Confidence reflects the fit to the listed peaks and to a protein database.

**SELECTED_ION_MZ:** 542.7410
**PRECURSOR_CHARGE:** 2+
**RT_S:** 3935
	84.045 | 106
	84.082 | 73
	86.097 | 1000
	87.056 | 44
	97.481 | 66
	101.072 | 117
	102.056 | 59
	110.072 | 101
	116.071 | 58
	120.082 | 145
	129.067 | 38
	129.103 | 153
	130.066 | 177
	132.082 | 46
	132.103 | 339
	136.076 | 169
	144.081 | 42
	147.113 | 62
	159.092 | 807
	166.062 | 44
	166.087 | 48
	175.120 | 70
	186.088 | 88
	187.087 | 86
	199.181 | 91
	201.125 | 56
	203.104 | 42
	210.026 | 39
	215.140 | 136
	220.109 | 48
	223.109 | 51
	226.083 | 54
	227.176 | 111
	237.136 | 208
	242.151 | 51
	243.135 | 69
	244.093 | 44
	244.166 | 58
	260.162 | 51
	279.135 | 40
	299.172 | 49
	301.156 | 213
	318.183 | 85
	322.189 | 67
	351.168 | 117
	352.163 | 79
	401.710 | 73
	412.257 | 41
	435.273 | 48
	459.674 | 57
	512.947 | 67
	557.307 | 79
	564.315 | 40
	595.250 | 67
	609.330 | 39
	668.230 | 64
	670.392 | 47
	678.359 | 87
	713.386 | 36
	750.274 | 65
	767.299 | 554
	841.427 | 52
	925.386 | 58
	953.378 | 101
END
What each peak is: 132.103 (y1 +L); 318.183 (y2 +W); 237.136 (b2 +VH); 352.163 (b3 +D); 595.250 (b5 +EN); 767.299 (b7 +GD); 953.378 (b8 +W); 750.274 (b7-NH3); 925.386 (a8); 226.083 (internal-EN-H2O); 244.093 (internal-EN); 84.045 (imm. E-H2O); 86.097 (imm. L/I); 87.056 (imm. N); 102.056 (imm. E); 110.072 (imm. H); 159.092 (imm. W)
Top candidate: VHDENGDWL
Match confidence: 0.98
Runners-up: none found
Mods: none | Formula: C47H65N13O17 | Error: +4.9 ppm | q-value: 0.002 | Observed mass: 1083.467 Da | Termini: one end was not made by the enzyme

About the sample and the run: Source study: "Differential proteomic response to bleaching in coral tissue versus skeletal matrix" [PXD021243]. The sample: organism: Montipora capitata; material: skeletal matrix; treatment: non-bleached. The protein sample was treated with trypsin for digestion. For these measurements the instrument was Q Exactive and fragmentation was done by HCD.